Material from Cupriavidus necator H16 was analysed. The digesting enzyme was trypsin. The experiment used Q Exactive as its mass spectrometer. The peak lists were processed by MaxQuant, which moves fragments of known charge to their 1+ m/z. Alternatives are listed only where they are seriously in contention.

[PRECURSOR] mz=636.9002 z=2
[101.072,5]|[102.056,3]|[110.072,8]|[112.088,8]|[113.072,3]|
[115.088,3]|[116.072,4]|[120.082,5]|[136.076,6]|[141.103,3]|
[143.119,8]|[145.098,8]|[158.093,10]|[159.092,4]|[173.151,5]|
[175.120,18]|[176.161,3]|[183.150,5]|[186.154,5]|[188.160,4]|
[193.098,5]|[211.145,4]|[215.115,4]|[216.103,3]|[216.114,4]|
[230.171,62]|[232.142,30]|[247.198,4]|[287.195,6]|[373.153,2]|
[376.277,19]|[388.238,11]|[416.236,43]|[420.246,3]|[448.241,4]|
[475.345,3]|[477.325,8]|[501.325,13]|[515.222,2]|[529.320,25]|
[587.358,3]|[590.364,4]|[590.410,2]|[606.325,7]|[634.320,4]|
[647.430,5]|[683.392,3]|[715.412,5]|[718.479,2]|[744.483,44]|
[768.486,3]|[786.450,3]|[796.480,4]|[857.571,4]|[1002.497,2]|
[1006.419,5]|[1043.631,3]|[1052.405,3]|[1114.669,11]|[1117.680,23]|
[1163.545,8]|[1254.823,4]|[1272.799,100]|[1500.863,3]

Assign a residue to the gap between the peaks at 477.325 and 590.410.
The two peaks differ by 113.085; this matches leucine or isoleucine (L/I), residue mass 113.084.

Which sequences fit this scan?
(+229.16)-GEIPGLTK(+229.16)
Est. probability: 99%

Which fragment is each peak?
102.056 is imm. E, 230.171 is intact tag, 287.195 is b1+, 376.277 is y1+, 388.238 is a2+, 416.236 is b2+, 477.325 is y2+, 501.325 is a3+, 529.320 is b3+, 590.410 is y3+, 647.430 is y4+, 683.392 is b5+, 744.483 is y5+, 768.486 is a6+, 796.480 is b6+, 857.571 is y6+, 1272.799 is precursor+

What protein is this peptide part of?
Small ribosomal subunit protein uS14 (rpsN, Q0K632), residues 91 to 98.

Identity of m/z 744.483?
The ion at m/z 744.483 is y5+, corresponding to the last 5 residues (PGLTK), charge 1+.

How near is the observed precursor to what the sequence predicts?
With a calculated m/z of 636.9000, the error comes to +0.3 ppm.